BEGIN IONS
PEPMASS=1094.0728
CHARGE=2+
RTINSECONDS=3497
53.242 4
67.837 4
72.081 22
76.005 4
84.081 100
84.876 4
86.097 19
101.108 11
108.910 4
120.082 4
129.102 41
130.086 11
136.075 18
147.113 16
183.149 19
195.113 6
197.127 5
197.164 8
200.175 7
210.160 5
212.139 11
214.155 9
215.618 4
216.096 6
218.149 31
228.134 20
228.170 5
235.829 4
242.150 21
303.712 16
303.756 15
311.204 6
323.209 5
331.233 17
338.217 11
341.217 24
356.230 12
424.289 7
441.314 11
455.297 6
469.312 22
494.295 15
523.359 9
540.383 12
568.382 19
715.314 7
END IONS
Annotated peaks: imm(V) 72.081 | imm(K-17) 84.081 | imm(L/I) 86.097 | a1 101.108 | imm(F) 120.082 | y1-18 129.102 | y1-17 130.086 | imm(Y) 136.075 | y1 147.113 | a2 200.175 | b2-18 210.160 | y2 218.149 | b2 228.170 | y3 331.233 | b3-18 338.217 | int. VQL 341.217 | b3 356.230 | a4 441.314 | b4 469.312 | y4 494.295 | a5 540.383 | b5 568.382
Suggested sequence: KVQLVGDDFFVTNTEYLAK
Probability: 90%
Also possible: nothing close
Formula: C101H155N23O31
Intensity explained: 68%
Backbone bonds with an ion: 8 of 18
Protein match: Enolase (eno, A0A3F3HFR4)
Protein's organism: Fructobacillus tropaeoli
Neutral mass: 2186.131 Da
Order not fixed by the main ion series: K1-V2, G6-E15

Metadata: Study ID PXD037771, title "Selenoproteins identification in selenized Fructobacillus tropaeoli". Sampled organism(s): Fructobacillus tropaeoli. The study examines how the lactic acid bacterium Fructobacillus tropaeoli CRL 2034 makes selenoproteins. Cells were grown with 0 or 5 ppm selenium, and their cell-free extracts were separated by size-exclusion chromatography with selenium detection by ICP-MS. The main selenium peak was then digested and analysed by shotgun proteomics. Recorded for this sample: strain: CRL 2034; material: cell-free extract; medium: MRSf; time: 24 h growth; extract: size-exclusion chromatography selenium peak fraction, trypsin digest. Peptides were generated by digestion with trypsin. Mass spectrometer: Q Exactive HF. Fragmentation method: HCD.